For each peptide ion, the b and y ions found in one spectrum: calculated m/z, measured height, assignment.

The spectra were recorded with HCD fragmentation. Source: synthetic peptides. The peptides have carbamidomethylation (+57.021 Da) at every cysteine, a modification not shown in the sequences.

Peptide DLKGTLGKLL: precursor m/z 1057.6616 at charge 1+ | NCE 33
229.118 [60] = b2+
245.186 [30] = y2+
357.213 [90] = b3+
373.281 [150] = y3+
414.235 [320] = b4+
430.302 [190] = y4+
515.282 [560] = b5+
543.386 [170] = y5+
628.366 [690] = b6+
644.434 [130] = y6+
685.388 [260] = b7+
701.456 [400] = y7+
813.483 [1000] = b8+
829.551 [300] = y8+
926.567 [850] = b9+
942.635 [190] = y9+

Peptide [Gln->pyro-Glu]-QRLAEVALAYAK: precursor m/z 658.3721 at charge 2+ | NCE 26
147.113 [420] = y1+
218.150 [530] = y2+
268.140 [180] = b2+
376.208 [110] = b7++
381.213 [360] = y3+
432.745 [290] = y8++
452.250 [220] = y4+
468.263 [460] = y9++
549.801 [100] = b10++
581.304 [150] = b5+
636.372 [70] = y6+
680.373 [70] = b6+
735.440 [80] = y7+
751.410 [240] = b7+
864.494 [390] = b8+
935.531 [1000] = b9+
1048.604 [80] = y10+
1098.594 [560] = b10+
1169.631 [400] = b11+

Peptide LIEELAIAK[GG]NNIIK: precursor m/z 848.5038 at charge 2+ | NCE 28
147.113 [110] = y1+
227.175 [280] = b2+
260.197 [150] = y2+
356.218 [160] = b3+
373.281 [40] = y3+
485.261 [480] = b4+
487.324 [70] = y4+
514.317 [20] = y8++
598.345 [220] = b5+
601.367 [220] = y5+
606.377 [40] = y10++
662.367 [20] = b11++
669.382 [530] = b6+
670.898 [60] = y11++
735.420 [200] = y12++
782.466 [160] = b7+
791.962 [110] = y13++
843.505 [460] = y6+
853.503 [60] = b8+
914.542 [1000] = y7+
1027.626 [740] = y8+
1095.641 [30] = b9+
1098.663 [850] = y9+
1211.747 [280] = y10+
1323.727 [40] = b11+
1340.790 [160] = y11+
1436.811 [50] = b12+
1469.832 [160] = y12+
1549.895 [30] = b13+

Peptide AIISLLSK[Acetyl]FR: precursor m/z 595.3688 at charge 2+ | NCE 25
175.119 [60] = y1+
185.128 [470] = b2+
298.213 [220] = b3+
322.187 [140] = y2+
346.708 [10] = y5++
385.245 [230] = b4+
403.250 [60] = y6++
446.766 [30] = y7++
492.293 [220] = y3+
498.329 [230] = b5+
503.308 [390] = y8++
579.325 [860] = y4+
611.413 [140] = b6+
692.409 [1000] = y5+
698.445 [40] = b7+
805.493 [330] = y6+
892.525 [1000] = y7+
1005.609 [490] = y8+

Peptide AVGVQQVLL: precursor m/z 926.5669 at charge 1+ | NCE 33
171.113 [210] = b2+
228.134 [930] = b3+
245.186 [130] = y2+
327.203 [550] = b4+
455.261 [530] = b5+
583.320 [1000] = b6+
682.388 [620] = b7+
795.472 [160] = b8+

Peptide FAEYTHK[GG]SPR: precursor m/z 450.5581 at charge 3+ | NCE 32
175.119 [120] = y1+
219.113 [230] = b2+
272.172 [150] = y2+
359.204 [530] = y3+
369.704 [630] = y5++
420.228 [490] = y6++
501.759 [480] = y7++
566.281 [430] = y8++
601.342 [740] = y4+
601.799 [1000] = y9++
738.401 [560] = y5+
839.448 [410] = y6+
1002.512 [150] = y7+

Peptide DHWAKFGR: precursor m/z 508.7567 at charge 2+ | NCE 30
175.119 [50] = y1+
232.140 [40] = y2+
253.093 [980] = b2+
379.209 [110] = y3+
382.714 [80] = y6++
439.172 [250] = b3+
451.243 [540] = y7++
507.304 [200] = y4+
510.210 [70] = b4+
578.341 [630] = y5+
638.305 [10] = b5+
764.420 [1000] = y6+